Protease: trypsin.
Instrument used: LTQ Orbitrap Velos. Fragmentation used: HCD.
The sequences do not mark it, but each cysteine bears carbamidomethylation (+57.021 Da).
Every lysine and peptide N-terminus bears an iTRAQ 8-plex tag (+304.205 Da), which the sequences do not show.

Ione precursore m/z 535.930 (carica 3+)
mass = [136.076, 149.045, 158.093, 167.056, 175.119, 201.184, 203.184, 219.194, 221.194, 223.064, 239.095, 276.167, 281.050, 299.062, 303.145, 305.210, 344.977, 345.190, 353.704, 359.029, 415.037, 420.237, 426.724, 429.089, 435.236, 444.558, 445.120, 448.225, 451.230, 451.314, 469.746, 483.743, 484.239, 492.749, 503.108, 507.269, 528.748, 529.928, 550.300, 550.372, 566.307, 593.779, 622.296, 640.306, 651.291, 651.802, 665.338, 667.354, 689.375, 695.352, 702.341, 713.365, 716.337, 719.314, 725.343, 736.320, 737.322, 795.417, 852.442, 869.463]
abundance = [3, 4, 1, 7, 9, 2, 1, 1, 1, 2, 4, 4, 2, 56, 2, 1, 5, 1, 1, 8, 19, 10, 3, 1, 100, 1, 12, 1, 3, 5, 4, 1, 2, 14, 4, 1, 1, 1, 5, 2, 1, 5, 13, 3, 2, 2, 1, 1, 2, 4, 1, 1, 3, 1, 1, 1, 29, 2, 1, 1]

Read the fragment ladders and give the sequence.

Precursor: m/z 535.930; charge: 3+; neutral mass: 1604.768 Da.

y ladder from the C-terminus, baseline water + proton = 19.018:
y1 175.119: +156.101 = R
y3 451.230: +276.111 = a mass that would fit E + F
y4 550.300: +99.070 = V
y6 869.463: +319.163 = a mass that would fit R + Y
The gap from the last y ion to the whole peptide (MH+) is 736.31, which corresponds to a gap, not read here

b ladder, read from the N-terminal end, beginning with a proton (1.007):
b1 420.237: +419.230 = D with the terminal +304.21
b2 507.269: +87.032 = S
b3 622.296: +115.027 = D
b4 737.322: +115.026 = a mass that would fit D

Combined: DSD[gap 115.026][gap 319.163]V[gap 276.111]R. These steps give only the mass of each gap.

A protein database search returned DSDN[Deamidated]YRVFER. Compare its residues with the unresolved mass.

115.026 Da is N[Deamidated], whose residues add up to 115.027.
319.163 Da is YR, whose residues add up to 319.164.
276.111 Da is FE, whose residues add up to 276.111.
The whole peptide comes to 1604.774 Da, against 1604.768 measured.

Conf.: near certain
Fragment matches: 175.119 y1; 451.230 y3; 550.300 y4; 353.704 y5++; 869.463 y6; 435.236 y6++; 492.749 y7++; 593.779 y9++; 420.237 b1; 507.269 b2; 622.296 b3; 737.322 b4; 528.748 b6++; 716.337 b9++; 158.093 y1-NH3; 689.375 y5-NH3; 345.190 y5-NH3++; 852.442 y6-NH3; 426.724 y6-NH3++; 483.743 y7-H2O++; 484.239 y7-NH3++; 719.314 b4-H2O; 529.928 precursor-H2O+++; 566.307 internal YRVF; 136.076 immonium Y; 305.210 whole tag